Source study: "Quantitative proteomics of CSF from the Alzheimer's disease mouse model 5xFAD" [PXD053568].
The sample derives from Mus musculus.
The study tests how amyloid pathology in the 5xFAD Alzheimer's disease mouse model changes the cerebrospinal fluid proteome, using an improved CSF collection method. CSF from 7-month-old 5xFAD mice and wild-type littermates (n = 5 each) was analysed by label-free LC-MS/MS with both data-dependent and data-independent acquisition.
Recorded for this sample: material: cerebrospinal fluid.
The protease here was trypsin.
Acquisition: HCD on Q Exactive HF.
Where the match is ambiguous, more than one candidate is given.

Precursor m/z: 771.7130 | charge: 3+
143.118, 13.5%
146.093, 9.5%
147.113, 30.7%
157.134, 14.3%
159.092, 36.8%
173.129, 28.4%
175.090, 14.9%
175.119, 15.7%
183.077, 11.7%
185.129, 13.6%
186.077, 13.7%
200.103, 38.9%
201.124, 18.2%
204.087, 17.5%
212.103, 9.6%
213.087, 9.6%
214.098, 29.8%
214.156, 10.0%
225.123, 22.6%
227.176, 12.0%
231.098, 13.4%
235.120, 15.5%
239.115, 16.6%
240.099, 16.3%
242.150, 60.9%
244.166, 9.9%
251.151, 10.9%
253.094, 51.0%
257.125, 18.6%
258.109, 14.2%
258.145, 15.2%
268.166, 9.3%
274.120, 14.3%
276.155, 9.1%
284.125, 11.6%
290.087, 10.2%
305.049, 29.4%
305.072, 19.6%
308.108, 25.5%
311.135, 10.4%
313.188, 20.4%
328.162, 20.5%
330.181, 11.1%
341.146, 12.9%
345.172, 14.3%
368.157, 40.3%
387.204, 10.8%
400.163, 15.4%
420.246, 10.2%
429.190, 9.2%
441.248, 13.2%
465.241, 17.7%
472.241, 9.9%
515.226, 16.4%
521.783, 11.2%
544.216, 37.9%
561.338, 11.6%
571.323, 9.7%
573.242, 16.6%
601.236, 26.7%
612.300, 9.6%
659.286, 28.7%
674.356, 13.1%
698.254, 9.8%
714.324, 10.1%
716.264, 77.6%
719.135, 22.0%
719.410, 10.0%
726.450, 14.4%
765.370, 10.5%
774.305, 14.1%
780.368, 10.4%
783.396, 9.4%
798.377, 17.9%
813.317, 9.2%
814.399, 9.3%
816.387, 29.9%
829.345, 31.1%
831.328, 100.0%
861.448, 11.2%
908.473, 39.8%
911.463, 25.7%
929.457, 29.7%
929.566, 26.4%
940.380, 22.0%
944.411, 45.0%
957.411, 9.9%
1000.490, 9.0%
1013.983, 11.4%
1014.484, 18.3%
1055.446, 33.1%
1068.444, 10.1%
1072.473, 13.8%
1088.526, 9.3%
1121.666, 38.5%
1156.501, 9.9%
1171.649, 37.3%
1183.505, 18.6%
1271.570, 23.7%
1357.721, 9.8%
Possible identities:
- LQETASWLLAQQLGDGSFHDP (very high, 99%)
Mods: none | Error: +4.3 ppm | Matched intensity: 33% | Bond coverage: 11 of 20
Annotation: 159.092 [immonium W]; 213.087 [y2-18]; 214.156 [a2]; 225.123 [b2-17]; 231.098 [y2]; 242.150 [b2]; 313.188 [internal LAQ]; 328.162 [internal AQQ]; 368.157 [y3]; 387.204 [internal SWL]; 400.163 [internal FHD]; 429.190 [internal GSFH]; 441.248 [internal LAQQ]; 472.241 [b4]; 515.226 [y4]; 612.300 [b6-18]; 774.305 [y7]; 798.377 [b7-18]; 813.317 [y8-18]; 816.387 [b7]; 831.328 [y8]; 911.463 [b8-18]; 944.411 [y9]; 1055.446 [y10-17]; 1072.473 [y10]; 1183.505 [y11-17]; 1271.570 [y12]